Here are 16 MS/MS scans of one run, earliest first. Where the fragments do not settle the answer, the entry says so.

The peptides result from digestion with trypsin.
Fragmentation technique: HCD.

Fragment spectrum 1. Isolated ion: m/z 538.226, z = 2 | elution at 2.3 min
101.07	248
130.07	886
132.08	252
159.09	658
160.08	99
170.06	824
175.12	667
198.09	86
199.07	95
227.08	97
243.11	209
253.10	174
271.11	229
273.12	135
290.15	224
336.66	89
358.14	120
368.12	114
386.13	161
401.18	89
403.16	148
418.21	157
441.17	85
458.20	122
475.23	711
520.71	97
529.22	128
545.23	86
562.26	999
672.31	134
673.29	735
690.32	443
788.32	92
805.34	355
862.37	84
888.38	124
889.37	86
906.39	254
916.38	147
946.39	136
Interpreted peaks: no assignments
Possible peptides: none found

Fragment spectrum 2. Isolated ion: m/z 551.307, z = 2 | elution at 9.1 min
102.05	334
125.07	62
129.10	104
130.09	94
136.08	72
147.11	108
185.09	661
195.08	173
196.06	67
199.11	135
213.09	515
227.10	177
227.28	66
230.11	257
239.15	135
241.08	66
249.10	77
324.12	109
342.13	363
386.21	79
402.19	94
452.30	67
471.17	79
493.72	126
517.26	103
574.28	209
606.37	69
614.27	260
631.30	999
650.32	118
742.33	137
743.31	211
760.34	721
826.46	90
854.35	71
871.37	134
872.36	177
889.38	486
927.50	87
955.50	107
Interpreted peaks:
147.11  y1+ +K
650.32  y6+
452.30  b4+
606.37  b6+ +PG
826.46  b8+ +YG
955.50  b9+ +E
129.10  y1-H2O+
130.09  y1-NH3+
239.15  b2-NH3+
927.50  a9+
102.05  immonium E
136.08  immonium Y
Possible peptides:
1. VRPVPGYGEK 0.80

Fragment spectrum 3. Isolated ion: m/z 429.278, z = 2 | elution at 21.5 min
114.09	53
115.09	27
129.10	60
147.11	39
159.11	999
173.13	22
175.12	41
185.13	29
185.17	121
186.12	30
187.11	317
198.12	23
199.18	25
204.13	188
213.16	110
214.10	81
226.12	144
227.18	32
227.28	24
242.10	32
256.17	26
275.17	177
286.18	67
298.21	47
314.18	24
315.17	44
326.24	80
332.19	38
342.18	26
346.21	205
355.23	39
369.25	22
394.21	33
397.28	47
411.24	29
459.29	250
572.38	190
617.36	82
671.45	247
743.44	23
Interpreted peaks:
147.11  y1+ +K
204.13  y2+ +G
275.17  y3+ +A
346.21  y4+ +A
459.29  y5+ +L
572.38  y6+ +I
671.45  y7+ +V
187.11  b2+ +SV
286.18  b3+ +V
129.10  y1-H2O+
186.12  y2-H2O+
159.11  a2+
185.13  internal-LA
185.17  internal-VI-CO
199.18  internal-IL-CO
213.16  internal-VI
227.18  internal-IL
256.17  internal-LAA
298.21  internal-ILA
326.24  internal-VIL
369.25  internal-ILAA
397.28  internal-VILA
Possible peptides:
1. SVVILAAGK 0.99
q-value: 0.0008

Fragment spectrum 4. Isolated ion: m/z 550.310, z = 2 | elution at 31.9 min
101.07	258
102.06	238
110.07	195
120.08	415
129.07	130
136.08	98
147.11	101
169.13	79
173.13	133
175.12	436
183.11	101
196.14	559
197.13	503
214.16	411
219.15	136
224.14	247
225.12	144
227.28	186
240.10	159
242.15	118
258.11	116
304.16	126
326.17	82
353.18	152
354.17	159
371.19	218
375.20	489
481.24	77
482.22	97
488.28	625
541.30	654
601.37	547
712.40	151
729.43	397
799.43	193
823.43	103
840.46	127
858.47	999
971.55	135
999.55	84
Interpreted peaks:
175.12  y1+ +R
304.16  y2+ +E
375.20  y3+ +A
488.28  y4+ +L
601.37  y5+ +L
729.43  y6+ +Q
858.47  y7+ +E
971.55  y8+ +L
242.15  b2+ +QL
371.19  b3+ +E
712.40  y6-NH3+
840.46  y7-H2O+
224.14  b2-H2O+
225.12  b2-NH3+
353.18  b3-H2O+
354.17  b3-NH3+
481.24  b4-H2O+
482.22  b4-NH3+
101.07  a1+
214.16  a2+
541.30  p-H2O++
240.10  internal-EQ-H2O
258.11  internal-EQ
102.06  immonium E
Possible peptides:
1. QLEQLLAER 0.99
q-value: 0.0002

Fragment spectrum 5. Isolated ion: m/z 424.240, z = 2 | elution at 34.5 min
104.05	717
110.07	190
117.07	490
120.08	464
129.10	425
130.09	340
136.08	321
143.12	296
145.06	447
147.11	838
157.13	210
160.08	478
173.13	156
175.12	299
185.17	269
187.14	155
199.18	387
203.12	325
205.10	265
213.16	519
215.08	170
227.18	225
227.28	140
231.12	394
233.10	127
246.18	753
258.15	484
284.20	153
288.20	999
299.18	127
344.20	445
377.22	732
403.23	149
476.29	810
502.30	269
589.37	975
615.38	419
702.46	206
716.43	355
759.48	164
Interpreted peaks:
175.12  y1+ +R
288.20  y2+ +L
403.23  y3+ +D
502.30  y4+ +V
615.38  y5+ +I
716.43  y6+ +T
233.10  b2+ +MT
215.08  b2-H2O+
205.10  a2+
104.05  immonium M
Possible peptides:
1. MTIVDLR 0.99
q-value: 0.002

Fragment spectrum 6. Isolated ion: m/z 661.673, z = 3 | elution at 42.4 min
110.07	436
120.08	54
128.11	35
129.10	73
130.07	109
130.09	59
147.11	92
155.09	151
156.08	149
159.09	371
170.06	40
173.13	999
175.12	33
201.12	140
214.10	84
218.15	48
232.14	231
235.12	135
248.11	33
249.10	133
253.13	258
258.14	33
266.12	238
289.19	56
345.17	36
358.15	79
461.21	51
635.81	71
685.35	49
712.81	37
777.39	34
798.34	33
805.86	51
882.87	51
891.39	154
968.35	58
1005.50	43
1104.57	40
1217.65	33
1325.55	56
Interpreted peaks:
156.08  y1+ +H
253.13  y2+ +P
266.12  b2+ +HQ
777.39  b7+
635.81  b12++
685.35  b13++ +V
235.12  y2-H2O+
248.11  b2-H2O+
249.10  b2-NH3+
345.17  b3-H2O+
110.07  immonium H
120.08  immonium F
Possible peptides:
1. HQPEIATHLGADVIFTPH 0.90
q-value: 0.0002

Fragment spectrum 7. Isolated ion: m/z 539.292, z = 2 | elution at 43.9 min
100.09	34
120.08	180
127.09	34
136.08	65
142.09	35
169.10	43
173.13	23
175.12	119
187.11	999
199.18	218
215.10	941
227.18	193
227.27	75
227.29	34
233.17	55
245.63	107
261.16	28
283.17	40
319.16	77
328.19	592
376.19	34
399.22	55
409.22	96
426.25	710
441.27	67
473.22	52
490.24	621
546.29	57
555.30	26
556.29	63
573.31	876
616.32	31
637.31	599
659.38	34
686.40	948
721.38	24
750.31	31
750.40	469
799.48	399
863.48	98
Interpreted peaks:
175.12  y1+ +R
490.24  y4+ +PAM[Oxidation]
245.63  y4++
637.31  y5+ +F
319.16  y5++
750.40  y6+ +L
863.48  y7+ +I
215.10  b2+ +DV
328.19  b3+ +I
441.27  b4+ +L
426.25  y4-CH4SO+
473.22  y4-NH3+
573.31  y5-CH4SO+
686.40  y6-CH4SO+
799.48  y7-CH4SO+
187.11  a2+
169.10  internal-PA
199.18  internal-IL-CO
227.18  internal-IL
233.17  internal-LF-CO
261.16  internal-LF
120.08  immonium F
Possible peptides:
1. DVILFPAM[Oxidation]R 0.99
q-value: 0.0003

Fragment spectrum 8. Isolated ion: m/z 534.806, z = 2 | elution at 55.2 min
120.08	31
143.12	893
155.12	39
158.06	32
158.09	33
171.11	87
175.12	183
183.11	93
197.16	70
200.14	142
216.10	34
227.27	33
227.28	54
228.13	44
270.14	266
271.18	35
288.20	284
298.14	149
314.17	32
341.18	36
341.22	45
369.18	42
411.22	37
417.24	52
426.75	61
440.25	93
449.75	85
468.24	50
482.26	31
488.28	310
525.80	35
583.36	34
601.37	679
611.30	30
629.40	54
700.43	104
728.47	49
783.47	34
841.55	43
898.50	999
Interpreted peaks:
175.12  y1+ +R
288.20  y2+ +L
417.24  y3+ +E
488.28  y4+ +A
601.37  y5+ +L
700.43  y6+ +V
783.47  y7+ +T[Dehydrated]
898.50  y8+ +D
449.75  y8++
171.11  b2+ +GI
369.18  b4+ +DT[Dehydrated]
468.24  b5+ +V
158.09  y1-NH3+
271.18  y2-NH3+
583.36  y5-H2O+
143.12  a2+
341.18  a4+
440.25  a5+
525.80  p-H2O++
155.12  internal-T[Dehydrated]V-CO
183.11  internal-T[Dehydrated]V
298.14  internal-DT[Dehydrated]V
314.17  internal-LAE
411.22  internal-IDT[Dehydrated]V
Possible peptides:
1. GIDT[Dehydrated]VLAELR 0.75
2. GID[Dehydrated]TVLAELR 0.15
Positional isomers that this scan does not fully resolve.

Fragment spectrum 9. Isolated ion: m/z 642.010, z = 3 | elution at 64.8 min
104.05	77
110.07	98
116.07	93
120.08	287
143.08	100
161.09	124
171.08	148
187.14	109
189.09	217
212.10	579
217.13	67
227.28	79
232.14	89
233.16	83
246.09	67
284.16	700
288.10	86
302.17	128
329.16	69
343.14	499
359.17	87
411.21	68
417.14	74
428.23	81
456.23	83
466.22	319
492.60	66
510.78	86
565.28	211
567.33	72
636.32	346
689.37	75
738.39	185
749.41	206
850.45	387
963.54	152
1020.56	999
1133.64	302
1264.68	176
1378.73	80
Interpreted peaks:
232.14  y2+ +GR
329.16  y3+ +N[Ammonia-loss]
466.22  y4+ +H
565.28  y5+ +V
636.32  y6+ +A
749.41  y7+ +I
850.45  y8+ +T
963.54  y9+ +L
1020.56  y10+ +G
510.78  y10++
1133.64  y11+ +I
567.33  y11++
1264.68  y12+ +M
1378.73  y13+ +N
738.39  y14++ +P
189.09  b2+ +ST
302.17  b3+ +I
171.08  b2-H2O+
284.16  b3-H2O+
161.09  a2+
212.10  internal-PN
246.09  internal-NM
343.14  internal-PNM
359.17  internal-FPN
456.23  internal-PNMI
104.05  immonium M
110.07  immonium H
120.08  immonium F
Possible peptides:
1. STIFPNMIGLTIAVHN[Ammonia-loss]GR 0.75

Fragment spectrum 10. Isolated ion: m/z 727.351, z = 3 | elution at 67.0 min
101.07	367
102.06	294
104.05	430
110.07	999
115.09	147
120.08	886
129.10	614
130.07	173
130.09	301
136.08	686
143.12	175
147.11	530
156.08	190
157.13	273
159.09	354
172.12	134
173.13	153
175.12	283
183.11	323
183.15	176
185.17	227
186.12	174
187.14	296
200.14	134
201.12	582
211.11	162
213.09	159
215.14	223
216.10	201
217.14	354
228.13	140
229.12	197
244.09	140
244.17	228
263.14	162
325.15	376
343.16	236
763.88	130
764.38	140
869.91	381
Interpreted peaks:
147.11  y1+ +K
763.88  y14++
869.91  y16++ +PD
229.12  b2+ +EV
343.16  b3+ +N
129.10  y1-H2O+
130.09  y1-NH3+
211.11  b2-H2O+
325.15  b3-H2O+
102.06  a1+
201.12  a2+
228.13  internal-IGG
104.05  immonium M
764.38  y14++ 13C
Possible peptides:
1. EVNVPDIGGDEVEVTEVMVK, carrying a sodium ion in place of a proton (+21.982 Da) at an undetermined site 0.40

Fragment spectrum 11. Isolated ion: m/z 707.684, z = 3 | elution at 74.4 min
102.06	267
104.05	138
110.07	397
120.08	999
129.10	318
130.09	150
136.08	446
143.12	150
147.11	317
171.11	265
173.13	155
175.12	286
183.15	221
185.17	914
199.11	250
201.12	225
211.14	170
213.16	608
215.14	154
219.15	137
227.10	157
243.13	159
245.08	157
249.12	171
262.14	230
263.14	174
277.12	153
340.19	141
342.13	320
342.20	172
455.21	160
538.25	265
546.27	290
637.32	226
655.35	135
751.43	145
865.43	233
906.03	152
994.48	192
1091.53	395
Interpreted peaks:
147.11  y1+ +K
262.14  y2+ +D
538.25  y4+ +FE
637.32  y5+ +V
865.43  y7+ +DI
994.48  y8+ +E
1091.53  y9+ +P
546.27  y9++
213.16  b2+ +VL
342.20  b3+ +E
129.10  y1-H2O+
130.09  y1-NH3+
185.17  a2+
171.11  internal-PT-CO
199.11  internal-PT
215.14  internal-LE-CO
227.10  internal-EP
243.13  internal-LE
245.08  internal-DE
249.12  internal-EF-CO
277.12  internal-EF
342.13  internal-DEP
455.21  internal-PEDI
102.06  immonium E
120.08  immonium F
Possible peptides:
1. VLEFVDEPTPEDIVFEDK 0.99
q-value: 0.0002

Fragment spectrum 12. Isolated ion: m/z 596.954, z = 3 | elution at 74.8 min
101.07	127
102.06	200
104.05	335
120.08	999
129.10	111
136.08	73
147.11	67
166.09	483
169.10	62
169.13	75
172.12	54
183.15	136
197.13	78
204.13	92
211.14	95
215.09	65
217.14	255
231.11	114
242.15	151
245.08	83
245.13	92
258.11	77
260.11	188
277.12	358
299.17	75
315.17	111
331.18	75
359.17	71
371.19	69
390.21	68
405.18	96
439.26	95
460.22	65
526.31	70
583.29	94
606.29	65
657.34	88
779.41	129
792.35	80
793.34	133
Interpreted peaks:
147.11  y1+ +K
204.13  y2+ +G
583.29  y5+ +FTM
779.41  y7+ +PV
390.21  y7++
129.10  y1-H2O+
104.05  immonium M
120.08  immonium F
Possible peptides:
1. VANMDNFFAPVFTMGK 0.85
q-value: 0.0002

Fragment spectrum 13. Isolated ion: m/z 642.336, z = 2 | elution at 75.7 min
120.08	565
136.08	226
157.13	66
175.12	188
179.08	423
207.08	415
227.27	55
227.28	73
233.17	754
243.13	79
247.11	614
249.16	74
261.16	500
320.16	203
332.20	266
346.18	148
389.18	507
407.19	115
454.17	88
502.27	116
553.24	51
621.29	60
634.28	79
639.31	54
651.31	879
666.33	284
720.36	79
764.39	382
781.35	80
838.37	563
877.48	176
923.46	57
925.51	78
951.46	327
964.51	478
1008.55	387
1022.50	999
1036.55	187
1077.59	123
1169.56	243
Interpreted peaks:
175.12  y1+ +R
651.31  y5+
764.39  y6+ +L
877.48  y7+ +L
964.51  y8+ +S
1077.59  y9+ +L
207.08  b1+ +[Carbamyl]-Y
320.16  b2+ +L
407.19  b3+ +S
634.28  y5-NH3+
389.18  b3-H2O+
502.27  b4-H2O+
179.08  a1+
136.08  immonium Y
Possible peptides:
1. [Carbamyl]-YLSLLPYTDR 0.90
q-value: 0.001

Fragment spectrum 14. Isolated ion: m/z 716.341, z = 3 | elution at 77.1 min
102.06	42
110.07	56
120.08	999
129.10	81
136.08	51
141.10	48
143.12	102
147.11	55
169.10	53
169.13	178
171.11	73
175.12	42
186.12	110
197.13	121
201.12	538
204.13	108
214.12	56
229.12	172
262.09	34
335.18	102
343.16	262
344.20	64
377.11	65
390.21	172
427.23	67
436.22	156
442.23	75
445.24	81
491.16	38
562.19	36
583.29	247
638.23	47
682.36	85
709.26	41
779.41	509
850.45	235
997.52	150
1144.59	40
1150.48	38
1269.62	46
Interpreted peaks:
147.11  y1+ +K
204.13  y2+ +G
335.18  y3+ +M
436.22  y4+ +T
583.29  y5+ +F
682.36  y6+ +V
779.41  y7+ +P
390.21  y7++
850.45  y8+ +A
997.52  y9+ +F
1144.59  y10+ +F
229.12  b2+ +DL
343.16  b3+ +N
442.23  b4+ +V
1150.48  b10+
129.10  y1-H2O+
186.12  y2-H2O+
201.12  a2+
141.10  internal-AP-CO
143.12  internal-VA-CO
169.10  internal-AP
169.13  internal-PV-CO
171.11  internal-VA
197.13  internal-PV
214.12  internal-NV
262.09  internal-NM[Oxidation]
344.20  internal-PVF
377.11  internal-NM[Oxidation]D
445.24  internal-PVFT
491.16  internal-NM[Oxidation]DN
120.08  immonium F
Possible peptides:
1. DLNVANM[Oxidation]DNFFAPVFTMGK 0.90
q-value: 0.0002

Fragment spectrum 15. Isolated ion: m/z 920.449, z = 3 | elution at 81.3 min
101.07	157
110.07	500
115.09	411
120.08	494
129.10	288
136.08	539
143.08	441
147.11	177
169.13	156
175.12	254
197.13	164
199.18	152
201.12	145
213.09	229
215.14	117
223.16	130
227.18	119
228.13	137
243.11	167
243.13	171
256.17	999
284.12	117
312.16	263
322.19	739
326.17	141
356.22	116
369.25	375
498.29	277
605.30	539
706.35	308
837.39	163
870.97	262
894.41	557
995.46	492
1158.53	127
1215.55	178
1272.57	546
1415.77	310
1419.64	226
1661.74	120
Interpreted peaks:
175.12  y1+ +R
322.19  y2+ +F
605.30  y5+ +PAD
706.35  y6+ +T
837.39  y7+ +M
894.41  y8+ +G
995.46  y9+ +T
1158.53  y10+ +Y
1215.55  y11+ +G
1272.57  y12+ +G
1419.64  y13+ +F
1661.74  y15+ +NQ
143.08  b1+ +[Carbamyl]-V
256.17  b2+ +L
369.25  b3+ +I
498.29  b4+ +E
115.09  a1+
199.18  internal-LI-CO
215.14  internal-IE-CO
227.18  internal-LI
228.13  internal-QV
243.11  internal-NQ
243.13  internal-IE
284.12  internal-PAD
356.22  internal-LIE
101.07  immonium Q
120.08  immonium F
136.08  immonium Y
Possible peptides:
1. [Carbamyl]-VLIEATSNQVNQFGGYTGMTPADFR 0.90
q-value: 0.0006

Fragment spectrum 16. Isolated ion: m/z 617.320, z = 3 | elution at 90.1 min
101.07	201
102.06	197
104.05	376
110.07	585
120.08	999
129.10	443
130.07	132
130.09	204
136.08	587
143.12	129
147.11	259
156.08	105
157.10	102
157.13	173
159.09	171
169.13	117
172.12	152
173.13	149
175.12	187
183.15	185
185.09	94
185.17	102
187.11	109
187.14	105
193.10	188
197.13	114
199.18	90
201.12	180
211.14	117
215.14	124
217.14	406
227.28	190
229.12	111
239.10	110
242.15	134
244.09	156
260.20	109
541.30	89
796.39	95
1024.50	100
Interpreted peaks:
147.11  y1+ +K
796.39  y6+
1024.50  y8+ +DI
211.14  b2+ +PI
129.10  y1-H2O+
130.09  y1-NH3+
183.15  a2+
102.06  immonium E
104.05  immonium M
120.08  immonium F
Possible peptides:
1. PIPGSNFIDILEMFEK 0.75